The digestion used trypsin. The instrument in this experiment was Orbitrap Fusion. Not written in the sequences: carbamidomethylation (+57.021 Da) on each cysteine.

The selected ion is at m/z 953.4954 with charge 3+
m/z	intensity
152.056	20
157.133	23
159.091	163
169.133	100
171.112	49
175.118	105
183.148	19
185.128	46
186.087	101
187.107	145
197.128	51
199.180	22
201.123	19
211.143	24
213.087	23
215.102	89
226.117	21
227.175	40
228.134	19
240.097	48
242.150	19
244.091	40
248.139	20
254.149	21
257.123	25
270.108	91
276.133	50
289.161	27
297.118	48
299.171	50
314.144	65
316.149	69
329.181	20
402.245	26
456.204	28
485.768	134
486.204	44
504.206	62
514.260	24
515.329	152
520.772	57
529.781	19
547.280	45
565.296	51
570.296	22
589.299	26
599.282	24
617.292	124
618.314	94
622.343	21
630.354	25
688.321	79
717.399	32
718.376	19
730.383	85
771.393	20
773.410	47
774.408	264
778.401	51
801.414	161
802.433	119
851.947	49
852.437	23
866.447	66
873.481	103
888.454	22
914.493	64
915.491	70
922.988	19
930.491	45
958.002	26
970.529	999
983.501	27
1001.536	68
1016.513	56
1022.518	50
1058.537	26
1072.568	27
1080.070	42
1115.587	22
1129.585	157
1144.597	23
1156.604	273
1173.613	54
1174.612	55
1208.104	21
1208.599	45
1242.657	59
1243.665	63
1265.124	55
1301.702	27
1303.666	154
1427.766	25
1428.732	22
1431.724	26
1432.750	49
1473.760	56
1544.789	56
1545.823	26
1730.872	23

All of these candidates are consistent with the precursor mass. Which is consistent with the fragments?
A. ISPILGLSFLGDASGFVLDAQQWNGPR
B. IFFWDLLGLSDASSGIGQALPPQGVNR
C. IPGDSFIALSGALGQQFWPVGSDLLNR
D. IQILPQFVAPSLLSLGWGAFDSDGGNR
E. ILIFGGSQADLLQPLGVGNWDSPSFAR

Candidate C, IPGDSFIALSGALGQQFWPVGSDLLNR. The b and y ions that match come to 2 for A, 2 for B, 23 for C, 3 for D and 4 for E.

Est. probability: 0.98
What each peak is:
internal IA-CO: 157.133
imm. W: 159.091
internal PV-CO: 169.133
internal LG: 171.112
y1: 175.118
a2: 183.148
internal IA: 185.128
internal GQ: 186.087
internal PV: 197.128
internal LL-CO: 199.180
internal LS: 201.123
b2: 211.143
internal LL: 227.175
internal LN: 228.134
internal GAL: 242.150
internal QF-CO: 248.139
internal PVG: 254.149
internal QQ: 257.123
internal PGD: 270.108
internal QF: 276.133
y2: 289.161
internal LGQ: 299.171
internal GQQ: 314.144
internal SDL: 316.149
internal ALSG: 329.181
y3: 402.245
internal PVGSD: 456.204
y9++: 485.768
internal PGDSF: 504.206
y4: 515.329
y10-NH3++: 570.296
a6: 589.299
b6-H2O: 599.282
b6: 617.292
y5: 630.354
y6: 717.399
b7: 730.383
y13-H2O++: 771.393
y7: 774.408
b8: 801.414
y8: 873.481
b9: 914.493
b9 iso1: 915.491
y9: 970.529
b10-H2O: 983.501
b10: 1001.536
b11: 1058.537
b12: 1129.585
y10: 1156.604
b13: 1242.657
b13 iso1: 1243.665
y11: 1303.666
b15: 1427.766
y12: 1431.724